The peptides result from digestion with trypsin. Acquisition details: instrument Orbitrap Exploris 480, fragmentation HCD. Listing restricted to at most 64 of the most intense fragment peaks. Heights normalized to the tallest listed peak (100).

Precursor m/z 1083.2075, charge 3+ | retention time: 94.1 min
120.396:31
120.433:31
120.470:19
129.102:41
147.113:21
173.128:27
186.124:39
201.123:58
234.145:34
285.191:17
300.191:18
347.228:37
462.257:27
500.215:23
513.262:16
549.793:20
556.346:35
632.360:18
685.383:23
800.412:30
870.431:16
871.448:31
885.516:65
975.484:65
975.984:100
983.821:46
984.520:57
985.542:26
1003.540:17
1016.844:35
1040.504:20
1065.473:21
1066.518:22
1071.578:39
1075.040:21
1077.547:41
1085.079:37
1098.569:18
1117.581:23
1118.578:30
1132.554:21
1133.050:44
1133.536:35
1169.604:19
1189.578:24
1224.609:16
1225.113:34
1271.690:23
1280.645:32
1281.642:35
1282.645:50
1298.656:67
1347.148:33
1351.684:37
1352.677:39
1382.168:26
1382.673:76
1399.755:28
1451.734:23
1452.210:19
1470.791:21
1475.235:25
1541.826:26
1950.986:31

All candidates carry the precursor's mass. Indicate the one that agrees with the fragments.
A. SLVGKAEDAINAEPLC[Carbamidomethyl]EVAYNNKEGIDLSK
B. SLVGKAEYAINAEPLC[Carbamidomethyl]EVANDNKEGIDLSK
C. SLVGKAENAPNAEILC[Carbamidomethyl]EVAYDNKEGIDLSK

Option: A; peptide: SLVGKAEDAINAEPLC[Carbamidomethyl]EVAYNNKEGIDLSK.

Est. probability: 99%
Labelled peaks: 147.113 is y1; 234.145 is y2; 347.228 is y3; 462.257 is y4; 632.360 is y6; 1003.540 is y9; 1117.581 is y10; 1280.645 is y11; 1351.684 is y12; 975.484 is y17^2; 1132.554 is y20^2; 1224.609 is y22^2; 1382.168 is y25^2; 201.123 is b2; 300.191 is b3; 556.346 is b6; 685.383 is b7; 800.412 is b8; 871.448 is b9; 1098.569 is b11; 549.793 is b11^2; 1169.604 is b12; 1298.656 is b13; 129.102 is y1-H2O; 1066.518 is y19-H2O^2; 975.984 is b19-NH3^2; 173.128 is a2; 186.124 is int GK; 285.191 is int VGK; 500.215 is int EPLC[Carbamidomethyl]; 1118.578 is y10 isotope; 1133.050 is y20^2 isotope; 1225.113 is y22^2 isotope; 1281.642 is y11 isotope; 1282.645 is y11 2nd isotope; 1352.677 is y12 isotope; 1382.673 is y25^2 isotope